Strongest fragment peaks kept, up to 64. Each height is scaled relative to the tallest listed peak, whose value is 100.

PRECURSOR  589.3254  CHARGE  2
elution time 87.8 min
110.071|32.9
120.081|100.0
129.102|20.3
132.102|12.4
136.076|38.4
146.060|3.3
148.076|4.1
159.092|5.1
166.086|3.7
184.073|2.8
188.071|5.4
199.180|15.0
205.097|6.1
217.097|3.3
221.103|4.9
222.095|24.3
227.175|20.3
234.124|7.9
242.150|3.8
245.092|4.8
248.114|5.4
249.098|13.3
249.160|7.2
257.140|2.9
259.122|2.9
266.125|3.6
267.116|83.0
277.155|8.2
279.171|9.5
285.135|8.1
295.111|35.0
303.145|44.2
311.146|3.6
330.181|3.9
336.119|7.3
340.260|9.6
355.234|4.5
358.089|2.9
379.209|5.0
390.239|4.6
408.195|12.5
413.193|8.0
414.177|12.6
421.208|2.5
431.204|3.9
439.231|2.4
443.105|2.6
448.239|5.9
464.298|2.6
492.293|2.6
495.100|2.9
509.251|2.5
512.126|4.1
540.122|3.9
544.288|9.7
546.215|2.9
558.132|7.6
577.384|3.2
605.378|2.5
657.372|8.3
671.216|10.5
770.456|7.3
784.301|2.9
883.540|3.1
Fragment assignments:
| m/z | ion |
|---|---|
| 110.071 | immonium H |
| 120.081 | immonium F |
| 136.076 | immonium Y |
| 148.076 | y1-H2O |
| 166.086 | y1 |
| 199.180 | LL-CO internal |
| 227.175 | LL internal |
| 242.150 | LQ internal |
| 249.160 | YL-CO internal |
| 266.125 | QH internal |
| 267.116 | a2 |
| 277.155 | YL internal |
| 285.135 | y2-H2O |
| 295.111 | b2 |
| 303.145 | y2 |
| 340.260 | LLI internal |
| 355.234 | ILQ internal |
| 379.209 | LQH internal |
| 390.239 | YLL internal |
| 408.195 | b3 |
| 413.193 | y3-H2O |
| 414.177 | y3-NH3 |
| 431.204 | y3 |
| 492.293 | ILQH internal |
| 544.288 | y4 |
| 657.372 | y5 |
| 770.456 | y6 |
| 883.540 | y7 |
Match: MYLLILQHF
Certainty: 99%
Modifications: none; Formula: C58H88N12O12S; Explained intensity: 70%; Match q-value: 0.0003; From protein: Nucleotide-binding oligomerization domain-containing protein 2 (NOD2, Q9HC29); Location: 513-521; Observed mass: 1176.636 Da

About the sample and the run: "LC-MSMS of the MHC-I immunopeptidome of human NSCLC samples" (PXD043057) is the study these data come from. The sample is from Homo sapiens. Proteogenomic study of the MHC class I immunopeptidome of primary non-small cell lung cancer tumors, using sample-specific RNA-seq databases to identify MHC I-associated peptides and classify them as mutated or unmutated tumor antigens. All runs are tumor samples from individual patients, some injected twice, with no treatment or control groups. Sample details: material: lung tumor tissue; clinical group: non-small cell lung carcinoma; extract: MHC class I immunoprecipitation (W6/32), eluted peptides. These are peptides measured without any protease digest. Mass spectrometer used: orbitrap.